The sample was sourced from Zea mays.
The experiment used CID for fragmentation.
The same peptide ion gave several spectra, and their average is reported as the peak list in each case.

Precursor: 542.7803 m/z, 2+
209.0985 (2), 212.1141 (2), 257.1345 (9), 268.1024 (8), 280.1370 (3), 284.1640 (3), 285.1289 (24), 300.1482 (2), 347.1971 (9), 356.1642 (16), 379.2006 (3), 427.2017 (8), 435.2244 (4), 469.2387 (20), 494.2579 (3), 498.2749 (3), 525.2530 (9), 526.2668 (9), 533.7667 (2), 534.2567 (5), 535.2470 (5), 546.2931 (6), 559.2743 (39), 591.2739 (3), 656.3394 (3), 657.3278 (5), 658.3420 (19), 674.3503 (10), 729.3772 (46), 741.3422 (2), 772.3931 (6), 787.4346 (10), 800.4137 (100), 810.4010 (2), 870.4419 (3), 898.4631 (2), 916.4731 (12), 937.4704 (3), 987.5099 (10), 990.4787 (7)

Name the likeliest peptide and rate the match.
1) FHAAVPDTAR, secure

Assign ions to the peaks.
209.10 int. HA; 257.13 a2; 280.14 y5^2; 285.13 b2; 347.20 y3; 356.16 b3; 379.20 int. HAAV; 427.20 b4; 469.24 y9^2; 498.27 a5; 526.27 b5; 533.77 precursor-H2O^2; 534.26 precursor-NH3^2; 559.27 y5; 658.34 y6; 729.38 y7; 800.41 y8; 937.47 y9